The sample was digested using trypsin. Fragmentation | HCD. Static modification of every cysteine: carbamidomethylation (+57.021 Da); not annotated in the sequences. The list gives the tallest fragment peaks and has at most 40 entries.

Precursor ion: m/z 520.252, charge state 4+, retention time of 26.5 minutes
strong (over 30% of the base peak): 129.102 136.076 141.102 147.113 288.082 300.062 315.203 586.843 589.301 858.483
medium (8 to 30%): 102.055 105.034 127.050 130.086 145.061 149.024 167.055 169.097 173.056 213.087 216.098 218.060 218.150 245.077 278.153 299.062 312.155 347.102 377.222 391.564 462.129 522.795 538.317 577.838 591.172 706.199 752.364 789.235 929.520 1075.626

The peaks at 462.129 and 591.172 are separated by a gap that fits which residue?
A difference of 129.043 is observed; it matches glutamate (E), residue mass 129.043.

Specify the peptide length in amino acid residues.
It has 18 residues.

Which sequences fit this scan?
CGEDEDTVPAEYRLKPAK, probability 99%

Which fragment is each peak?
immonium E at 102.06, y1-H2O at 129.10, y1-NH3 at 130.09, immonium Y at 136.08, int PA-CO at 141.10, y1 at 147.11, int PA at 169.10, b2 at 218.06, y2 at 218.15, int ED at 245.08, y3 at 315.20, b3 at 347.10, y10+++ at 391.56, b4 at 462.13, y9++ at 538.32, y10-H2O++ at 577.84, y10++ at 586.84, b5 at 591.17, b6 at 706.20, b7-H2O at 789.24, y9 at 1075.63